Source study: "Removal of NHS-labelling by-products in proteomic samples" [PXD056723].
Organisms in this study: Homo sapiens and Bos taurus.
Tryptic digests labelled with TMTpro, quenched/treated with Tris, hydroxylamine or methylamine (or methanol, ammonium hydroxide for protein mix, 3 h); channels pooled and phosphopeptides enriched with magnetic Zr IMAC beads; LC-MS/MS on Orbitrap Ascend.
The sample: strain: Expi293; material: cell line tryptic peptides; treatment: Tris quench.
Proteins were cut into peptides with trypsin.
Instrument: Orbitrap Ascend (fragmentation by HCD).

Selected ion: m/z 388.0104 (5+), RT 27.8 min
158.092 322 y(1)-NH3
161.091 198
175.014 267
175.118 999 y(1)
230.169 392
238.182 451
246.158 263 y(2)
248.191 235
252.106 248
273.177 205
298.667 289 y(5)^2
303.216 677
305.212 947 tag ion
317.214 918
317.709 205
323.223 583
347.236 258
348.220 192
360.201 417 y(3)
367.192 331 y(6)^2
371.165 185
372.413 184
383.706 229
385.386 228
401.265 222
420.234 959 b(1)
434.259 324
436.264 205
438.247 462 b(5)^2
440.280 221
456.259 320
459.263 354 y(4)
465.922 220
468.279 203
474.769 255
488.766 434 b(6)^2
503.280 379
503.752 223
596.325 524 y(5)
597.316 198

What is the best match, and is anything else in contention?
{"(+304.21)-DIRGETLNHHVNAR": "99%"}

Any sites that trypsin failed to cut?
Yes, 1: after R3.

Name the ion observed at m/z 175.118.
It is y(1) at m/z 175.118: the last residue (R), charge 1+.